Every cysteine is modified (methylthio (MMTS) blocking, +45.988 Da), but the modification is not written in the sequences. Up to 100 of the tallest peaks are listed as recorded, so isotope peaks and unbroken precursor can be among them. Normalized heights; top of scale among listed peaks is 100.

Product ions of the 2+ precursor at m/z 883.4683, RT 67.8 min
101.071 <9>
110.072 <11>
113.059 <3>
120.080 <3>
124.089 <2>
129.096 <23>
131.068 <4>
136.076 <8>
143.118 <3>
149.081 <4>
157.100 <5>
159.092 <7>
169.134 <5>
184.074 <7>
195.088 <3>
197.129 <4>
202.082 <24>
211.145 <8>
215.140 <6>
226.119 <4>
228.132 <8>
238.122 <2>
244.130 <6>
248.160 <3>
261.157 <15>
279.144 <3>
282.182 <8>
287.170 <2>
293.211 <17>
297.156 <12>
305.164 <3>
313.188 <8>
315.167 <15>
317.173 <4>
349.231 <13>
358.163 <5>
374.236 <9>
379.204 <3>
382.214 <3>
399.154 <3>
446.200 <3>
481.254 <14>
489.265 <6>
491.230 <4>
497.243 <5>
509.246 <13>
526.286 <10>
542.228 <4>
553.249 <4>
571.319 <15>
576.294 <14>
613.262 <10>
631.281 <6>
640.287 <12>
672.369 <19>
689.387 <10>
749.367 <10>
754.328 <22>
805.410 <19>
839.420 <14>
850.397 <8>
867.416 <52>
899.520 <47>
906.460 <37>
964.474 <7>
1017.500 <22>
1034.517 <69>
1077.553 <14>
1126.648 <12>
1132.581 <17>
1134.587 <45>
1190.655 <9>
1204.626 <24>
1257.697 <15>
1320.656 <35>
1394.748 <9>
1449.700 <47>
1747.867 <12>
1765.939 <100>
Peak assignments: 110.07 imm(H), 184.07 b3-H2O, 202.08 b3, 228.13 internal GGL, 244.13 y2-NH3, 261.16 y2, 287.17 a4, 297.16 b4-H2O, 315.17 b4, 374.24 y3, 481.25 a6, 489.27 y4, 491.23 b6-H2O, 509.25 b6, 526.29 internal PLLSD, 576.29 y5, 640.29 b7, 689.39 y6, 754.33 b8, 839.42 a9, 850.40 b9-NH3, 867.42 b9, 899.52 y8, 964.47 b10, 1077.55 b11, 1126.65 y10, 1190.66 b12, 1257.70 y11, 1394.75 y12, 1765.94 precursor
Proposed sequence: SGGLGHMNIPLLSDLNK
Reliability: 0.99
PTMs: none
Molecular formula: C76H128N22O24S
Matched intensity: 46%
Measured neutral mass: 1764.922 Da
Residues whose order the peaks leave open: S1-G3, N16-K17

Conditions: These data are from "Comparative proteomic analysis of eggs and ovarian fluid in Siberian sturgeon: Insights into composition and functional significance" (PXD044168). The sample analysed here came from Acipenser baerii. Peptides were generated by digestion with trypsin. Spectra were acquired on Orbitrap Exploris 480.